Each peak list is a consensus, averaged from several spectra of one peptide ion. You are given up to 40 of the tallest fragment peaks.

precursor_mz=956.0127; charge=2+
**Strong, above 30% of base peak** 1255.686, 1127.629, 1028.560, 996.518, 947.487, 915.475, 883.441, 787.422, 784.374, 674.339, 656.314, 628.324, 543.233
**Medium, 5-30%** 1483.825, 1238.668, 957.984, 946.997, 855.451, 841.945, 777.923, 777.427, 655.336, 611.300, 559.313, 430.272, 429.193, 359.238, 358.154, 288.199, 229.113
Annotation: 288.199 is y2; 359.238 is y3; 430.272 is y4; 559.313 is y5; 674.339 is y6; 787.422 is y7; 915.475 is y8; 1028.560 is y9; 1127.629 is y10; 1255.686 is y11; 777.427 is y15(2+); 841.945 is y16(2+); 229.113 is b2; 358.154 is b3; 429.193 is b4; 543.233 is b6; 656.314 is b7; 784.374 is b8; 883.441 is b9; 996.518 is b10; 1238.668 is y11-NH3; 628.324 is a7; 855.451 is a9; 946.997 is p-H2O(2+); 947.487 is p-NH3(2+); 777.923 is y15(2+)+i
Peptide call: DLEAGGIQVIQIDEAALR
Assignment confidence: firm
Modifications: none; Calculated monoisotopic mass: 1910.0109 Da; Bond coverage: 14 of 17

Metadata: Source organism: Zea mays. Acquired with CID fragmentation.